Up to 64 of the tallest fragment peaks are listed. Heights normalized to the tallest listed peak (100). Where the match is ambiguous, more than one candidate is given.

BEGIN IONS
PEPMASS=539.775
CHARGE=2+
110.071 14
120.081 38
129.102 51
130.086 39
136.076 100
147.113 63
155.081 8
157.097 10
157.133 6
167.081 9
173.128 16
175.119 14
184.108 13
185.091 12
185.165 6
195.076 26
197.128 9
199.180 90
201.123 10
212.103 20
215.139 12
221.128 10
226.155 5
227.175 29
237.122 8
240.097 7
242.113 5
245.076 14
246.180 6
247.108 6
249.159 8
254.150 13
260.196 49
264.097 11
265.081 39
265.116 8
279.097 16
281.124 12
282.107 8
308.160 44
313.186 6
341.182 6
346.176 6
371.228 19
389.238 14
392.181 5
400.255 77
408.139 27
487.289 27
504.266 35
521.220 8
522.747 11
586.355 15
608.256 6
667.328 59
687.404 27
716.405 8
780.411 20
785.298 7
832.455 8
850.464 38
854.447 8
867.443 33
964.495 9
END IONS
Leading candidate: NPSLYDEIK
ID confidence: 0.99
Other candidates: none
Monoisotopic mass: 1077.5342 Da
Matched intensity: 46%
Measured neutral mass: 1077.535 Da
Residues the ladder does not order: none
Matched peaks: 129.10 y1-H2O | 130.09 y1-NH3 | 136.08 Y immonium | 147.11 y1 | 184.11 a2 | 195.08 b2-NH3 | 212.10 b2 | 260.20 y2 | 281.12 b3-H2O | 282.11 b3-NH3 | 371.23 y3-H2O | 389.24 y3 | 392.18 int. LYD | 408.14 int. YDE | 504.27 y4 | 521.22 int. LYDE | 667.33 y5 | 780.41 y6 | 867.44 y7 | 964.50 y8

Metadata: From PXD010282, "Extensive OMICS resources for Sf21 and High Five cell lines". The study covers Spodoptera frugiperda and Trichoplusia ni. Digest: trypsin. These are deconvoluted peaks, so an ion of higher charge, the precursor included, can appear at its 1+ m/z.